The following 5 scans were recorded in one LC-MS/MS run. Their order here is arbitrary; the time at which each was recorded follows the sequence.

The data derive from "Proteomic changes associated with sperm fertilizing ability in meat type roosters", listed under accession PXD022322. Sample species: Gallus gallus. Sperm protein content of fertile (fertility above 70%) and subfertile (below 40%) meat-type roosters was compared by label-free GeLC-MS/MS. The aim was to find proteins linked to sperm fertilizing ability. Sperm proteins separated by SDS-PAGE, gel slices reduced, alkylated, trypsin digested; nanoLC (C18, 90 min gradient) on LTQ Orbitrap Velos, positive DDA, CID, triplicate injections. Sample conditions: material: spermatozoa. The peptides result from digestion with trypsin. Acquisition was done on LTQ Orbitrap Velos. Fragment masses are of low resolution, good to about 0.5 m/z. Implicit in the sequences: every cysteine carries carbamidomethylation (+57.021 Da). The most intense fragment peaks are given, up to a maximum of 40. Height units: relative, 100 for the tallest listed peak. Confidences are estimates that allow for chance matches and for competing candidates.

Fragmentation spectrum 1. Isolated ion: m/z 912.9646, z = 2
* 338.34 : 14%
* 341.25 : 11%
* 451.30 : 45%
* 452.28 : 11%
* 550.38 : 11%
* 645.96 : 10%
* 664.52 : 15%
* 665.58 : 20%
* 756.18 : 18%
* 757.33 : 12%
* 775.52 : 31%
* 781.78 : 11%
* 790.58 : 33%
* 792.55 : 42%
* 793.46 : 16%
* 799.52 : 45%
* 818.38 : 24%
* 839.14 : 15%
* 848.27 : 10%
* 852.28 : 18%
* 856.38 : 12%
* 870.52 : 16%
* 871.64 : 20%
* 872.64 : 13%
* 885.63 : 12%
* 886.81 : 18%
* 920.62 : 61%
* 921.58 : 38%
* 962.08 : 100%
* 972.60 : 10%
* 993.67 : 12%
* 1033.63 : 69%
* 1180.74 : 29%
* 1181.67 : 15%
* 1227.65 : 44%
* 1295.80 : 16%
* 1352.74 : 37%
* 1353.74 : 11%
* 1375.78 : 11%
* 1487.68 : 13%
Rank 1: INSGTGDFIQQNVIYR - 0.99
Assigned peaks: 338.34 [y2], 451.30 [y3], 452.28 [y3 13C], 550.38 [y4], 664.52 [y5], 756.18 [y13^2+], 775.52 [y6-NH3 or b8-NH3], 790.58 [y14-H2O^2+], 792.55 [y6], 793.46 [y6 13C], 799.52 [y14^2+], 920.62 [y7], 921.58 [y7 13C], 1033.63 [y8 or b10], 1180.74 [y9], 1181.67 [y9 13C], 1295.80 [y10], 1352.74 [y11], 1353.74 [y11 13C]
Recorded at 60.1 min

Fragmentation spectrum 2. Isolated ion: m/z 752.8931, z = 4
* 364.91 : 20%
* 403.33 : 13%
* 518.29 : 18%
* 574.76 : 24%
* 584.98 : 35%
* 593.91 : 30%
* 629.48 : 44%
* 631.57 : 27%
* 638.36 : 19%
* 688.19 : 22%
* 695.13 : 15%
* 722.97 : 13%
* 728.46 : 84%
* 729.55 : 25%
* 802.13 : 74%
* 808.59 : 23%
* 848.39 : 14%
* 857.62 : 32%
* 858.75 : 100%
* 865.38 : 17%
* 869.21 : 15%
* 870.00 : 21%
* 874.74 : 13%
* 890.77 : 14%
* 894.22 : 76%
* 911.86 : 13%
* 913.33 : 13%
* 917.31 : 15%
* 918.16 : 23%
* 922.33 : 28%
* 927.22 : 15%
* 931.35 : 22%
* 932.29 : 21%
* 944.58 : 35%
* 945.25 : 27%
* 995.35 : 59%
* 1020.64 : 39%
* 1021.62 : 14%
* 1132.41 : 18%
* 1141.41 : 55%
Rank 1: EQFKTEGAETTALEVILKYEPIDEVR - 0.99
Assigned peaks: 364.91 [y6^2+], 403.33 [y3], 518.29 [y4], 631.57 [y5], 688.19 [y11^2+], 695.13 [b13-H2O^2+], 728.46 [y6], 729.55 [y6 13C], 802.13 [y13^2+], 857.62 [y7], 858.75 [y14^2+], 869.21 [y23^3+], 874.74 [b16^2+], 894.22 [y15^2+], 918.16 [y24^3+], 922.33 [b17-H2O^2+], 931.35 [b17^2+], 944.58 [y16^2+], 995.35 [y17^2+ or b18^2+], 1020.64 [y8 or b9], 1132.41 [b20-H2O^2+], 1141.41 [b20^2+]
Recorded at 83.0 min

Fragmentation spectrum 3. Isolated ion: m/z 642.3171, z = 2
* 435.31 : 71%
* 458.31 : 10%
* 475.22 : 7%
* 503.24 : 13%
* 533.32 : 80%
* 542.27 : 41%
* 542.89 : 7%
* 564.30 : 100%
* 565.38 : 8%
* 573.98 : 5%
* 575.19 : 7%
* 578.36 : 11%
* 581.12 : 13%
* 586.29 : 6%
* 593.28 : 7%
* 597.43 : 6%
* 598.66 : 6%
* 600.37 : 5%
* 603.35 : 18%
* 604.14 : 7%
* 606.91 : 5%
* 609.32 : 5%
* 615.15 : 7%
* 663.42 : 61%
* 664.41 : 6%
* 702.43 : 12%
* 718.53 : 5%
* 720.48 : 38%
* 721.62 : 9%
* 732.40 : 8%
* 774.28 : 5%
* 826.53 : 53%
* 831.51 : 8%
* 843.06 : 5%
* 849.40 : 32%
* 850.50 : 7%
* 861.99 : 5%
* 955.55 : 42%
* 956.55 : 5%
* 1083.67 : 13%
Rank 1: SLQEYVEPYR - 0.99
Assigned peaks: 435.31 [y3], 458.31 [b4], 542.27 [y8^2+], 564.30 [y4], 565.38 [y4 13C], 603.35 [b5-H2O], 663.42 [y5], 664.41 [y5 13C], 702.43 [b6-H2O], 720.48 [b6], 721.62 [b6 13C], 826.53 [y6], 831.51 [b7-H2O], 849.40 [b7], 850.50 [b7 13C], 955.55 [y7], 956.55 [y7 13C], 1083.67 [y8]
Recorded at 50.4 min

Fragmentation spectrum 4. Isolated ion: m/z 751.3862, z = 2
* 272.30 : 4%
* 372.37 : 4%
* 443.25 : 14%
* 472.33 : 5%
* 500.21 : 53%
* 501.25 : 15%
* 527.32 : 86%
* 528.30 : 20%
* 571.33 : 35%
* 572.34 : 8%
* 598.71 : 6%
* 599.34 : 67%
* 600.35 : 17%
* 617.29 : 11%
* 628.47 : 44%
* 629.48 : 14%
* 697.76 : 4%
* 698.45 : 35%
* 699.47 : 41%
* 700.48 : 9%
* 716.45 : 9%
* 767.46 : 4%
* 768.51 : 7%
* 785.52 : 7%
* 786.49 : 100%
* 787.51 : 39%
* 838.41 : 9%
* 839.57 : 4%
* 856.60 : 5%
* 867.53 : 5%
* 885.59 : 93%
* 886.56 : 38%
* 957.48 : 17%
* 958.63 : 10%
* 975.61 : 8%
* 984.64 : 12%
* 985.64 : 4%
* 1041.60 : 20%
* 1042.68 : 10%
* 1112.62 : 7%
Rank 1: EPYAGVVSATPSAPR - 0.99
Assigned peaks: 272.30 [y2], 372.37 [b3-H2O], 443.25 [b4-H2O], 500.21 [b5-H2O], 501.25 [b5-H2O 13C], 527.32 [y5], 528.30 [y5 13C], 599.34 [b6-H2O], 600.35 [b6-H2O 13C], 617.29 [b6], 628.47 [y6], 629.48 [y6 13C], 698.45 [b7-H2O], 699.47 [y7], 700.48 [y7 13C], 716.45 [b7], 768.51 [y8-H2O], 785.52 [b8-H2O], 786.49 [y8], 787.51 [y8 13C], 856.60 [b9-H2O], 867.53 [y9-H2O], 885.59 [y9], 886.56 [y9 13C], 957.48 [b10-H2O], 958.63 [b10-H2O 13C], 975.61 [b10], 984.64 [y10], 985.64 [y10 13C], 1041.60 [y11], 1042.68 [y11 13C], 1112.62 [y12]
Recorded at 43.1 min

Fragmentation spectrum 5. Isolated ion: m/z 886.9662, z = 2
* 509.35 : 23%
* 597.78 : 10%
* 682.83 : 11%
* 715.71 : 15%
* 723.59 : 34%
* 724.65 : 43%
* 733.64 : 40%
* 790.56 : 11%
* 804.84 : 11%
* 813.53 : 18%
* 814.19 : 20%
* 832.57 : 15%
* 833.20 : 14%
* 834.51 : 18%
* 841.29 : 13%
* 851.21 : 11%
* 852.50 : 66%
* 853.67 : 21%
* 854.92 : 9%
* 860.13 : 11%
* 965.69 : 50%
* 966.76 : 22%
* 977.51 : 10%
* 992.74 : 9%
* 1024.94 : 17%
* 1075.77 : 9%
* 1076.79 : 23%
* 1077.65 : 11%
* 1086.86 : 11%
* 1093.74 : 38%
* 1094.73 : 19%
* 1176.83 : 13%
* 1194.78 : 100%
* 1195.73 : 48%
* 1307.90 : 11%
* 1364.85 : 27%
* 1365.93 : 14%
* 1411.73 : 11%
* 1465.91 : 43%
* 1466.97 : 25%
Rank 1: FCTGLTQIETLFKSK - 0.99
Assigned peaks: 509.35 [y4], 723.59 [y6], 724.65 [y13-H2O^2+], 733.64 [y13^2+], 813.53 [y14^2+], 834.51 [y7-H2O], 852.50 [y7], 853.67 [y7 13C], 965.69 [y8], 966.76 [y8 13C], 1075.77 [y9-H2O], 1093.74 [y9], 1094.73 [y9 13C], 1176.83 [y10-H2O], 1194.78 [y10], 1195.73 [y10 13C], 1307.90 [y11], 1364.85 [y12], 1365.93 [y12 13C], 1411.73 [b12], 1465.91 [y13], 1466.97 [y13 13C]
Recorded at 75.3 min